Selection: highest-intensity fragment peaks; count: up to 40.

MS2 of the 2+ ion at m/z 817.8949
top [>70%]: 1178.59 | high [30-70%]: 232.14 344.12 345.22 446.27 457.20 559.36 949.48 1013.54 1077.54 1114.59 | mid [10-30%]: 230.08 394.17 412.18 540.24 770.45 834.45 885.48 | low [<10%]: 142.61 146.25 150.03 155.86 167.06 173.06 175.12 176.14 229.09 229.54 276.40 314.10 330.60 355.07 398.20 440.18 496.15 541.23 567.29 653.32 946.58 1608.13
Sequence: DGGNLTQDQM[+15.9949]ITLGR - near certain, 99%
Monoisotopic mass: 1633.7730 Da
Error: +1.4 ppm
Matched intensity: 83%
Backbone bonds with an ion: 12 of 14
From protein: Gas vesicle protein GvpFL (THSYN_11800, A0A2K8UGS0)
Assignments:
  173.06 b2
  175.12 y1
  229.09 GGN internal
  230.08 b3
  232.14 y2
  344.12 b4
  345.22 y3
  440.18 b5-NH3
  446.27 y4
  457.20 b5
  540.24 b6-H2O
  541.23 b6-NH3
  559.36 y5
  770.45 y7-CH4SO
  834.45 y7
  885.48 y8-CH4SO
  949.48 y8
  1013.54 y9-CH4SO
  1077.54 y9
  1114.59 y10-CH4SO
  1178.59 y10

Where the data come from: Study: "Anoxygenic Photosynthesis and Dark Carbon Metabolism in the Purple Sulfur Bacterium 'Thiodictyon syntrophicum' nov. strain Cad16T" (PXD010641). In terms of species, the sample is from Candidatus Thiodictyon syntrophicum str. Cad16. Digested with trypsin. MS/MS on Q Exactive, fragmentation by HCD.